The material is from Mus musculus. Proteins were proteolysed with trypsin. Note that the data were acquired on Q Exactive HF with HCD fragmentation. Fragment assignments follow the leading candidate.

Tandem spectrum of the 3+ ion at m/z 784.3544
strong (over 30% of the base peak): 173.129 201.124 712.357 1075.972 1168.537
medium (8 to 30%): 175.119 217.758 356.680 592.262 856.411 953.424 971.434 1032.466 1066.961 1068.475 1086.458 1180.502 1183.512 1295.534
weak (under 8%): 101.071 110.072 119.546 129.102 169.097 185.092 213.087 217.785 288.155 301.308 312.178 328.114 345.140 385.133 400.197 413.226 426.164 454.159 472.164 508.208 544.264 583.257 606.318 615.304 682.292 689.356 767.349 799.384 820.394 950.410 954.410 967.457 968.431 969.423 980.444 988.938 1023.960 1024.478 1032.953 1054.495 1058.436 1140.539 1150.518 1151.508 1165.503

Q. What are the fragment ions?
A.
110.072	immonium H
169.097	internal PA
173.129	a2
175.119	y1
185.092	internal SP
201.124	b2
213.087	internal PD
288.155	b3
312.178	y2
328.114	internal PDN(+0.98)
356.680	y6^2
385.133	internal PDN(+0.98)G
400.197	y7^2
413.226	y3
472.164	internal PDN(+0.98)GS
544.264	y4
583.257	y11-18^2
592.262	y11^2
615.304	y5
682.292	b13-17^2
689.356	b7
712.357	y6
799.384	y7
820.394	b8
856.411	y8
953.424	y17^2
954.410	y9-17
967.457	b9
971.434	y9
988.938	y18^2
1032.466	y19^2
1054.495	b10
1066.961	y20-18^2
1075.972	y20^2
1086.458	y10
1140.539	a11
1150.518	b11-18
1151.508	b11-17
1165.503	y11-18
1168.537	b11
1183.512	y11

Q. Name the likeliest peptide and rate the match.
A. TVSSASRMFSNPDN(+0.98)GSPAMTHR (99%)

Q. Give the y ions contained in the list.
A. y1, y2, y3, y4, y5, y6, y7, y8, y9, y10, y11, y17, y18, y19 and y20.